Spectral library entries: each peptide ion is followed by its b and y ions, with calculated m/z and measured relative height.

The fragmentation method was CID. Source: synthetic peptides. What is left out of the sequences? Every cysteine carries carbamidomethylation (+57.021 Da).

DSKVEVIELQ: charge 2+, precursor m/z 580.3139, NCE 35
771.425 / 1.00 b7
507.279 / 0.52 b9^2+
900.467 / 0.46 b8
1013.551 / 0.46 b9
658.341 / 0.44 b6
389.203 / 0.37 y3
502.287 / 0.26 y4
559.272 / 0.16 b5
260.160 / 0.14 y2
601.356 / 0.08 y5
450.737 / 0.08 b8^2+
331.161 / 0.05 b3
430.230 / 0.04 b4
730.398 / 0.04 y6
522.800 / 0.04 y9^2+
829.467 / 0.03 y7
1044.594 / 0.02 y9
957.562 / 0.01 y8
479.284 / 0.01 y8^2+
203.066 / 0.01 b2
386.216 / 0.01 b7^2+

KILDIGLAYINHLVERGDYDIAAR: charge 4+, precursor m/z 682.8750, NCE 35
988.503 / 1.00 y17^2+
814.911 / 0.99 y14^2+
753.734 / 0.96 y20^3+
952.984 / 0.92 y16^2+
953.549 / 0.92 b17^2+
871.453 / 0.70 y15^2+
792.077 / 0.56 y21^3+
1073.556 / 0.54 y19^2+
867.466 / 0.51 y23^3+
757.889 / 0.50 y13^2+
824.524 / 0.42 b8
635.659 / 0.36 y16^3+
636.035 / 0.36 b17^3+
430.277 / 0.34 y4
689.360 / 0.33 y12^2+
659.338 / 0.33 y17^3+
674.377 / 0.32 b18^3+
632.818 / 0.32 y11^2+
767.074 / 0.27 b20^3+
583.283 / 0.24 y10^2+
583.381 / 0.24 b5
708.367 / 0.21 y6
987.587 / 0.18 b9
1045.045 / 0.18 y18^2+
505.595 / 0.17 y13^3+
543.609 / 0.17 y14^3+
470.297 / 0.16 b4
1187.611 / 0.15 y21^2+
732.932 / 0.13 b13^2+
581.304 / 0.12 y15^3+
518.762 / 0.09 y9^2+
640.403 / 0.08 b6
1130.098 / 0.08 y20^2+
828.448 / 0.08 b22^3+
697.032 / 0.07 y18^3+
880.416 / 0.06 y8
355.270 / 0.05 b3
782.466 / 0.05 b14^2+
1100.671 / 0.05 b10
1214.714 / 0.05 b11
242.186 / 0.05 b2
545.304 / 0.04 y5
1036.517 / 0.04 y9
617.028 / 0.03 b16^3+
852.127 / 0.03 b23^3+
494.297 / 0.03 b9^2+
846.988 / 0.02 b15^2+
728.732 / 0.02 b19^3+
412.201 / 0.02 y7^2+
412.766 / 0.02 b8^2+
354.687 / 0.01 y6^2+
317.193 / 0.01 y3
377.247 / 0.01 b7^2+
440.712 / 0.01 y8^2+
1244.153 / 0.01 y22^2+
676.390 / 0.01 b12^2+
1092.594 / 0.01 b19^2+
346.177 / 0.01 y9^3+
246.156 / 0.01 y2
389.191 / 0.01 y10^3+
459.909 / 0.01 y12^3+
550.839 / 0.01 b10^2+
1242.168 / 0.01 b22^2+
1165.560 / 0.01 y10
1206.650 / 0.01 b21^2+
422.214 / 0.01 y11^3+
292.194 / 0.01 b5^2+
273.156 / 0.01 y5^2+
1351.773 / 0.01 b12
1277.687 / 0.01 b23^2+
451.263 / 0.01 b12^3+
1904.961 / 0.01 y16
1264.628 / 0.01 y11

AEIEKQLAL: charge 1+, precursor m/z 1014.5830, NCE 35
883.488 / 1.00 b8
812.451 / 0.64 b7
699.367 / 0.31 b6
571.309 / 0.10 b5
443.214 / 0.09 b4
572.377 / 0.07 y5
814.503 / 0.07 y7
701.419 / 0.06 y6
314.171 / 0.02 b3
444.282 / 0.01 y4
943.546 / 0.01 y8
316.223 / 0.01 y3

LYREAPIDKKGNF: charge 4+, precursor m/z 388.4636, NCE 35
479.921 / 1.00 y12^3+
425.567 / 0.15 y11^3+
297.174 / 0.12 y5^2+
459.756 / 0.08 y8^2+
365.698 / 0.04 b6^2+
633.336 / 0.03 b5
465.246 / 0.03 y4
479.753 / 0.02 b8^2+
166.086 / 0.02 y1
317.171 / 0.02 b5^2+
306.840 / 0.02 y8^3+
495.274 / 0.01 y9^2+
422.240 / 0.01 b7^2+
708.367 / 0.01 y6
280.129 / 0.01 y2
411.229 / 0.01 y7^2+
277.155 / 0.01 b2
274.489 / 0.01 y7^3+
281.653 / 0.01 b4^2+
354.687 / 0.01 y6^2+
562.298 / 0.01 b4
593.341 / 0.01 y5
433.256 / 0.01 b3
217.132 / 0.01 b3^2+
730.388 / 0.01 b6
559.796 / 0.01 y10^2+
337.151 / 0.01 y3
362.870 / 0.01 b9^3+
637.846 / 0.01 y11^2+
843.472 / 0.01 b7
821.452 / 0.01 y7
607.848 / 0.01 b10^2+
693.380 / 0.01 b12^2+
958.499 / 0.01 b8
198.452 / 0.01 y5^3+
233.126 / 0.01 y4^2+
989.541 / 0.01 y9
719.378 / 0.01 y12^2+
918.504 / 0.01 y8

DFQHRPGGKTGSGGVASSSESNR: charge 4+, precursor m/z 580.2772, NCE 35
776.884 / 1.00 b16^2+
592.269 / 0.77 y5
766.333 / 0.65 y7
741.366 / 0.59 b15^2+
679.301 / 0.58 y6
505.237 / 0.49 y4
820.400 / 0.42 b17^2+
376.194 / 0.41 y3
643.316 / 0.33 y20^3+
494.580 / 0.28 b15^3+
837.370 / 0.25 y8
691.832 / 0.16 b14^2+
684.321 / 0.15 b5
863.916 / 0.15 b18^2+
562.783 / 0.13 b10^2+
838.395 / 0.11 b7
419.701 / 0.10 b7^2+
677.316 / 0.08 b21^3+
817.890 / 0.06 y18^2+
296.638 / 0.05 y5^2+
545.596 / 0.05 y18^3+
528.220 / 0.05 b4
497.233 / 0.05 y10^2+
597.630 / 0.04 y19^3+
597.771 / 0.04 y13^2+
634.810 / 0.04 b12^2+
342.664 / 0.04 b5^2+
289.162 / 0.04 y2
663.321 / 0.04 b13^2+
769.364 / 0.04 y17^2+
525.744 / 0.03 y11^2+
907.432 / 0.03 b19^2+
712.342 / 0.03 y15^2+
715.330 / 0.03 b22^3+
591.294 / 0.03 b11^2+
175.119 / 0.03 y1
569.260 / 0.03 y12^2+
263.103 / 0.03 b2
391.161 / 0.02 b3
391.191 / 0.02 b6^2+
735.025 / 0.02 y22^3+
468.723 / 0.01 y9^2+
461.557 / 0.01 b14^3+
475.231 / 0.01 y15^3+
494.238 / 0.01 y16^3+
448.212 / 0.01 b8^2+
264.614 / 0.01 b4^2+
341.842 / 0.01 b9^3+
299.144 / 0.01 b8^3+
442.550 / 0.01 b13^3+
280.137 / 0.01 b7^3+
253.122 / 0.01 y4^2+
936.438 / 0.01 y9
423.543 / 0.01 b12^3+
394.532 / 0.01 b11^3+
781.374 / 0.01 b6
895.417 / 0.01 b8
1015.470 / 0.01 b21^2+
993.460 / 0.01 y10
1023.512 / 0.01 b9
261.130 / 0.01 b6^3+
1028.499 / 0.01 y21^2+
1050.481 / 0.01 y11
1072.491 / 0.01 b22^2+
1181.581 / 0.01 b11
1137.513 / 0.01 y12

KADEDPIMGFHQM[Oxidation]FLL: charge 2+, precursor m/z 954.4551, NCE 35
888.908 / 1.00 b15^2+
1349.674 / 0.56 y11
559.236 / 0.38 b5
832.366 / 0.28 b14^2+
900.413 / 0.18 b8
1008.497 / 0.18 y8
1139.538 / 0.15 y9
769.373 / 0.13 b7
1104.503 / 0.13 b10
804.407 / 0.13 y6
758.832 / 0.13 b13^2+
1241.562 / 0.12 b11
890.408 / 0.07 y15^2+
1369.620 / 0.06 b12
685.314 / 0.05 b12^2+
1464.701 / 0.04 y12
1593.744 / 0.04 y13
315.166 / 0.03 b3
667.348 / 0.02 y5
1708.771 / 0.02 y14
444.209 / 0.02 b4
1252.622 / 0.02 y10
675.341 / 0.01 y11^2+
656.289 / 0.01 b6
1779.808 / 0.01 y15
854.889 / 0.01 y14^2+
539.290 / 0.01 y4
621.285 / 0.01 b11^2+
1516.656 / 0.01 b13
732.854 / 0.01 y12^2+
570.272 / 0.01 y9^2+
957.435 / 0.01 b9
797.376 / 0.01 y13^2+
479.221 / 0.01 b9^2+
392.254 / 0.01 y3
1663.724 / 0.01 b14
1776.808 / 0.01 b15

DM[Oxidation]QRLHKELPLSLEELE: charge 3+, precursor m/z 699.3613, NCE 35
918.470 / 1.00 b15^2+
975.012 / 0.52 b16^2+
853.948 / 0.23 b14^2+
789.427 / 0.16 b13^2+
584.301 / 0.10 b9^2+
732.885 / 0.07 b12^2+
689.369 / 0.05 b11^2+
261.145 / 0.04 y2
929.483 / 0.04 y8
797.372 / 0.03 b6
519.230 / 0.02 y4
527.759 / 0.02 b8^2+
719.346 / 0.01 y6
632.314 / 0.01 y5
632.827 / 0.01 b10^2+
390.187 / 0.01 y3
463.237 / 0.01 b7^2+
775.427 / 0.01 y13^2+
399.190 / 0.01 b6^2+
547.229 / 0.01 b4
925.467 / 0.01 b7
1054.510 / 0.01 b8
1042.567 / 0.01 y9
391.128 / 0.01 b3
832.430 / 0.01 y7
1167.594 / 0.01 b9
1299.704 / 0.01 y11
1171.609 / 0.01 y10
263.070 / 0.01 b2
274.118 / 0.01 b4^2+
1464.763 / 0.01 b12
1577.847 / 0.01 b13
1377.731 / 0.01 b11

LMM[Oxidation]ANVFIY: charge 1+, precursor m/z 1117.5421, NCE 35
936.468 / 1.00 b8
676.316 / 0.45 b6
823.384 / 0.41 b7
577.247 / 0.06 b5
463.204 / 0.03 b4
1004.458 / 0.02 y8
392.167 / 0.01 b3
655.345 / 0.01 y5
726.382 / 0.01 y6
873.417 / 0.01 y7
541.302 / 0.01 y4
442.234 / 0.01 y3